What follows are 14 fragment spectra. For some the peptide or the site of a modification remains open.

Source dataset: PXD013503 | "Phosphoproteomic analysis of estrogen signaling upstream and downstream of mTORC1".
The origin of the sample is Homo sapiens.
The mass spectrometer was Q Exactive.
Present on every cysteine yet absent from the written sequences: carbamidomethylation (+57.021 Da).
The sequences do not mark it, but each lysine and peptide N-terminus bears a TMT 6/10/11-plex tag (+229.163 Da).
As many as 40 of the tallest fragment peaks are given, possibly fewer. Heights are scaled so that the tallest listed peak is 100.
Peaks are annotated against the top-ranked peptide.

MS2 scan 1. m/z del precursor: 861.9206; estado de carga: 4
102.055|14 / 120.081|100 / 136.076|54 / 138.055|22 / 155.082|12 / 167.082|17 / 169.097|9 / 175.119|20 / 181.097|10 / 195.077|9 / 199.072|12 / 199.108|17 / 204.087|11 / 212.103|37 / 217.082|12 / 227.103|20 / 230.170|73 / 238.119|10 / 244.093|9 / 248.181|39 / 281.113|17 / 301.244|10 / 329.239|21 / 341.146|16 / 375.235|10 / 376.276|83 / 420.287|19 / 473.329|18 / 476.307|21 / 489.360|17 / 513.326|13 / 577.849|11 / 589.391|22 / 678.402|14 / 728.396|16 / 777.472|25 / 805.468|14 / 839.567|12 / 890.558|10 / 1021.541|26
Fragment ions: no assignments
Suggested sequence: unassigned

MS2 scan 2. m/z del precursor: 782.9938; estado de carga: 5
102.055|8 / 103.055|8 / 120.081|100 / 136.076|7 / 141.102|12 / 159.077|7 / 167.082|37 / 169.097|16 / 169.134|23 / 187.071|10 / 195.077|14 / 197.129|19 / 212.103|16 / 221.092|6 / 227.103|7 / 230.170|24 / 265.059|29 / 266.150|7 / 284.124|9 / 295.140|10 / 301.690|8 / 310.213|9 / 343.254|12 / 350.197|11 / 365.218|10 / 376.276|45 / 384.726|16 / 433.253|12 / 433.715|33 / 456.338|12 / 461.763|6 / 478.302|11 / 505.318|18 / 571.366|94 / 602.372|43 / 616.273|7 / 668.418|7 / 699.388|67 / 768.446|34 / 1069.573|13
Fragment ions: no assignments
Suggested sequence: no peptide assigned

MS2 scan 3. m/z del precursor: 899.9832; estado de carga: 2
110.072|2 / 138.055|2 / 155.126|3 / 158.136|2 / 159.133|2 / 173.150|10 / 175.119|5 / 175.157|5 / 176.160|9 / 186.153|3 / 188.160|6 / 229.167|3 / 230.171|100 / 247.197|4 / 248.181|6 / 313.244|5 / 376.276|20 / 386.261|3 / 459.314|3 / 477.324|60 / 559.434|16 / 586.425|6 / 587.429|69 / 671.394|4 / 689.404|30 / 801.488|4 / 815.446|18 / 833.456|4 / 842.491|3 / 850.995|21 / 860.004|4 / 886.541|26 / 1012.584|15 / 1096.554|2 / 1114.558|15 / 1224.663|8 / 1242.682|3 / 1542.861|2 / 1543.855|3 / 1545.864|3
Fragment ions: y1 +K 376.276 | y2 +T 477.324 | y4 +PD 689.404 | b1 +K 587.429 | b4 +PSD 886.541 | y2-H2O 459.314 | y4-H2O 671.394 | y6-H3PO4 815.446 | y9-H3PO4 1114.558 | b6-H3PO4 1012.584 | b8-H3PO4 1224.663 | a1 559.434 | precursor-H3PO4²⁺ 850.995 | cleaved tag 230.171
Suggested sequence: KPSDGS[Phospho]PDTK (prob. 99%)
Modified residues: phosphorylation on S6
Intensity explained: 80%
Backbone bonds with an ion: 5 of 9

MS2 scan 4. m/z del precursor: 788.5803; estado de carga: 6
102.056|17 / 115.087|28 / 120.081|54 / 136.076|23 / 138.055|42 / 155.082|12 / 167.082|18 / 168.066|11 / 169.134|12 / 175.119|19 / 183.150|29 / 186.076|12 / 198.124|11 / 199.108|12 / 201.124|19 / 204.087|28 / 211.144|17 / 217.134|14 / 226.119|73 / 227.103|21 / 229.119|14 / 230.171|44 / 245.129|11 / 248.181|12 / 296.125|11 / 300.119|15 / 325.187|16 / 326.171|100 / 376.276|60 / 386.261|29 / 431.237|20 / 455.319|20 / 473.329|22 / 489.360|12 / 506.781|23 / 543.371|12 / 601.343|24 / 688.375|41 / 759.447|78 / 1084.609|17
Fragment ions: no assignments
Suggested sequence: unassigned

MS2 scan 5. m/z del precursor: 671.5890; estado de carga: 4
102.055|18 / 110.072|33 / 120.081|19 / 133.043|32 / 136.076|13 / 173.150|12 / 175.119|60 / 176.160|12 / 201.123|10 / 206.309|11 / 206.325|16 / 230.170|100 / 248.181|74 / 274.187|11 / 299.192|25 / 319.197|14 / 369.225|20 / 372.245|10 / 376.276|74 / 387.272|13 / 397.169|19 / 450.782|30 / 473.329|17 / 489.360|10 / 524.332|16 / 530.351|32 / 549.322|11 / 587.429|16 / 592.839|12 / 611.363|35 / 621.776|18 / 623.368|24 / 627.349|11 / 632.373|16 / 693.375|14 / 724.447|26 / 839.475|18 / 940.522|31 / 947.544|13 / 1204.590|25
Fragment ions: no assignments
Suggested sequence: no reliable match

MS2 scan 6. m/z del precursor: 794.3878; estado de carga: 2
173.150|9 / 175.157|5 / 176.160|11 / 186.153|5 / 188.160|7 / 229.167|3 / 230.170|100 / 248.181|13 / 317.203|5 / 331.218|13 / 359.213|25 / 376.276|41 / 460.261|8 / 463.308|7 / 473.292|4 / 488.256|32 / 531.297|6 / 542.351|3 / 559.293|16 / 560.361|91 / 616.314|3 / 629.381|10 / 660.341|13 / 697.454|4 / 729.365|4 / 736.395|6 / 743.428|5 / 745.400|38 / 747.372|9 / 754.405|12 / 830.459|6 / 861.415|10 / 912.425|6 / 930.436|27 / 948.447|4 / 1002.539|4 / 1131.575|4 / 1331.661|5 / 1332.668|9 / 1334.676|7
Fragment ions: y1 +K 376.276 | y2 +S 463.308 | y3 +P 560.361 | b1 +E 359.213 | b2 +E 488.256 | b3 +A 559.293 | b4 +T 660.341 | b5 +S 747.372 | b6 +N 861.415 | y3-H2O 542.351 | y4-H3PO4 629.381 | y5-H3PO4 743.428 | y6-H3PO4 830.459 | y8-H3PO4 1002.539 | y9-H3PO4 1131.575 | b5-H2O 729.365 | b7-H3PO4 930.436 | a1 331.218 | a2 460.261 | a3 531.297 | precursor-H3PO4²⁺ 745.400 | cleaved tag 230.170
Suggested sequence: EEATSNS[Phospho]PSK (prob. 99%)
Modified residues: phosphorylation on S7
Intensity explained: 80%
Backbone bonds with an ion: 9 of 9

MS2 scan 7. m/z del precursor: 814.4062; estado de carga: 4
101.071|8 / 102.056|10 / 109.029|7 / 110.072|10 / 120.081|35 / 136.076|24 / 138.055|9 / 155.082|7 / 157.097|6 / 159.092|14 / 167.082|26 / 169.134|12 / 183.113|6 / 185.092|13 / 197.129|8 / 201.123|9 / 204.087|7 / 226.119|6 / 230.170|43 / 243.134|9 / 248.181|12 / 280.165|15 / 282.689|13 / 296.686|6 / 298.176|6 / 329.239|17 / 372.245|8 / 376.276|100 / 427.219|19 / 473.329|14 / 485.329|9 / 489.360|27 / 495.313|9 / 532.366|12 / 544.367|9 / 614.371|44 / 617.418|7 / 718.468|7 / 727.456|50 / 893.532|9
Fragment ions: no assignments
Suggested sequence: no peptide assigned

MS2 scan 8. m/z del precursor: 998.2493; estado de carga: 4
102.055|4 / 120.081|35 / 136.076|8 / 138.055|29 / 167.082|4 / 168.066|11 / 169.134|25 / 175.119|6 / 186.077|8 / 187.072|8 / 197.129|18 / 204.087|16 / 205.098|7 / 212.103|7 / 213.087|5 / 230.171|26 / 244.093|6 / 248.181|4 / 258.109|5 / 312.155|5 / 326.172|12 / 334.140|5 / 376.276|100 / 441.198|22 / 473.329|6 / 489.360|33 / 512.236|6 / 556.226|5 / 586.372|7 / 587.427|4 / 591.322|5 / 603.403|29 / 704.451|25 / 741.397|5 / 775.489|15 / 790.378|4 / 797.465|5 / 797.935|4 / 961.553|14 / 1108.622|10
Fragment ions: no assignments
Suggested sequence: no reliable match

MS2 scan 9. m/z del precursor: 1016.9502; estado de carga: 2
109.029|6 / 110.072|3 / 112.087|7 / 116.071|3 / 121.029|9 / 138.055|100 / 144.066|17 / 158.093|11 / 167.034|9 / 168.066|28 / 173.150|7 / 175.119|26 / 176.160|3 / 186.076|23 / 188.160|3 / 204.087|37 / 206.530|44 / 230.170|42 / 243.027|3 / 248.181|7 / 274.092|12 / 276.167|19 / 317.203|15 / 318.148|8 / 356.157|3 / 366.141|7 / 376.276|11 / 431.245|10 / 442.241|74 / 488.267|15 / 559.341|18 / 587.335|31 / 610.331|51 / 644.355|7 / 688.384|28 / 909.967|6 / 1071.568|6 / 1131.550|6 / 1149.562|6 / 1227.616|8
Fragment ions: y1 +R 175.119 | y2 +T 276.167 | b1 +S 317.203 | b2 +N 431.245 | b3 +G 488.267 | b4 +V 587.335 | b5 +T 688.384 | b9 1071.568 | y1-NH3 158.093 | y4-H3PO4 442.241 | y6-H3PO4 610.331 | b11-H3PO4 1227.616 | a4 559.341 | imm R-NH3 112.087 | cleaved tag 230.170
Suggested sequence: SNGVTPGTQSS[Phospho]PAPS[Phospho]TR (prob. 85%); else SNGVTPGTQSS[Phospho]PAPST[Phospho]R (prob. 5%); else SNGVTPGTQS[Phospho]SPAPS[Phospho]TR (prob. 5%)
Localization is not certain.
Modified residues: phosphorylation on S11 and phosphorylation on S15
Intensity explained: 49%
Backbone bonds with an ion: 8 of 16

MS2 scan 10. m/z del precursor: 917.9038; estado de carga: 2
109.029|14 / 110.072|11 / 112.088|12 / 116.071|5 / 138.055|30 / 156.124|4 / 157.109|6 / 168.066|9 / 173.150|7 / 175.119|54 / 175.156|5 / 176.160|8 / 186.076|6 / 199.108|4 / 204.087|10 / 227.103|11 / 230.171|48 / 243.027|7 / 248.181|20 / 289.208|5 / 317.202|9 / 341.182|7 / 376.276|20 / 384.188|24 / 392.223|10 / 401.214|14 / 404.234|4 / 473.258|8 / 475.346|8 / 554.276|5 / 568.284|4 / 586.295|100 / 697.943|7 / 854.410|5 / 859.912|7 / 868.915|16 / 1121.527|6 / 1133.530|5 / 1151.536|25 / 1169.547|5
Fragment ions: y1 +R 175.119 | y3 +PE 401.214 | y5 +GQ 586.295 | b1 +S 317.202 | b2 +S 404.234 | y1-H2O 157.109 | y3-NH3 384.188 | y5-H2O 568.284 | b3-H3PO4 473.258 | b8-H3PO4 1151.536 | a1 289.208 | precursor-H3PO4²⁺ 868.915 | PE-CO internal 199.108 | PE internal 227.103 | imm R-NH3 112.088 | cleaved tag 230.171
Suggested sequence: SSS[Phospho]FREMDGQPER (prob. 90%); else SS[Phospho]SFREMDGQPER (prob. 5%)
Localization is not certain.
Modified residues: phosphorylation on S3
Intensity explained: 61%
Backbone bonds with an ion: 5 of 12

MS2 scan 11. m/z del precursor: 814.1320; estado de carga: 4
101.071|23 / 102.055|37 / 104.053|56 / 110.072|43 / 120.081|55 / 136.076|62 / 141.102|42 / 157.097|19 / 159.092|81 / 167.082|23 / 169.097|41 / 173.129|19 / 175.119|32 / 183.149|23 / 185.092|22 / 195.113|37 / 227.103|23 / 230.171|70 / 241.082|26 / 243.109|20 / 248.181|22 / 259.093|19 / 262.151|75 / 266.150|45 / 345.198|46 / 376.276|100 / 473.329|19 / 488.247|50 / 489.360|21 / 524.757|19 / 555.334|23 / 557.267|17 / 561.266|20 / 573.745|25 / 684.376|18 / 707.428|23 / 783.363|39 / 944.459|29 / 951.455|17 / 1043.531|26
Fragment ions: no assignments
Suggested sequence: no confident match

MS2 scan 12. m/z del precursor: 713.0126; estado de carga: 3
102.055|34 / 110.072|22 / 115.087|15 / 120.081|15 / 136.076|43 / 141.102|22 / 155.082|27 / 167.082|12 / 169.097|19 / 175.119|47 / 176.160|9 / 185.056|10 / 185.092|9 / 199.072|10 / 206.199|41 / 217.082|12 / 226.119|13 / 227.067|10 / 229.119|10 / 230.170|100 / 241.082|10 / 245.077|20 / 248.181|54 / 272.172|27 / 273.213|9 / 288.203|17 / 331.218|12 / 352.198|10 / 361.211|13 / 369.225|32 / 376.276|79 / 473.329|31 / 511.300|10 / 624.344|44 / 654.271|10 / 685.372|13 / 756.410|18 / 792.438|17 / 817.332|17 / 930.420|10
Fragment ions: y1 +R 175.119 | y2 +P 272.172 | y3 +P 369.225 | y6 +PGT 624.344 | y8 +PA 792.438 | b4 817.332 | b5 +L 930.420 | y3-NH3 352.198 | GPA internal 226.119 | imm E 102.055 | imm Y 136.076 | cleaved tag 230.170
Suggested sequence: SQEY[Phospho]LLDEGPAPGTPPR at M+1 (prob. 70%); else S[Phospho]QEYLLDEGPAPGTPPR at M+1 (prob. 20%)
Localization is not certain.

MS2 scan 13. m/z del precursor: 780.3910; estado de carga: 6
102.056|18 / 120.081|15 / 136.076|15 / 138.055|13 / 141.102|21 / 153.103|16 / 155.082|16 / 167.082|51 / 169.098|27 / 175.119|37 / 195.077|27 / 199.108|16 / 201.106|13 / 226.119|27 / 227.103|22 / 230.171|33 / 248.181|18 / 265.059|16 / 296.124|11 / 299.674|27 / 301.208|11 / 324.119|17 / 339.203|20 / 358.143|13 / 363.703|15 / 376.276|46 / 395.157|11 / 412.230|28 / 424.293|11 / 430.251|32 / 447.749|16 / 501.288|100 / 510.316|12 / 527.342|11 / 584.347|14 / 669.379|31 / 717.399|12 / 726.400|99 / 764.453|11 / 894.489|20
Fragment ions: no assignments
Suggested sequence: not identified

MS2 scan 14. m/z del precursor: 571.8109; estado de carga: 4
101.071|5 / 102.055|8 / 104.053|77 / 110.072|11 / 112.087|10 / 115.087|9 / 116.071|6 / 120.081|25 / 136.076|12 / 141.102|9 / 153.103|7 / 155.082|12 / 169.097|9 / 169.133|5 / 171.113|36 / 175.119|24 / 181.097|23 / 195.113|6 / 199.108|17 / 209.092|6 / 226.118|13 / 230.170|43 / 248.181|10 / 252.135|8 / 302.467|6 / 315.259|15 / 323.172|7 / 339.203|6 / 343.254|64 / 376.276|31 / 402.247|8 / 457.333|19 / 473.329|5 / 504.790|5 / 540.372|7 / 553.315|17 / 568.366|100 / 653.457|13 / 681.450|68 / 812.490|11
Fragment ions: no assignments
Suggested sequence: no reliable match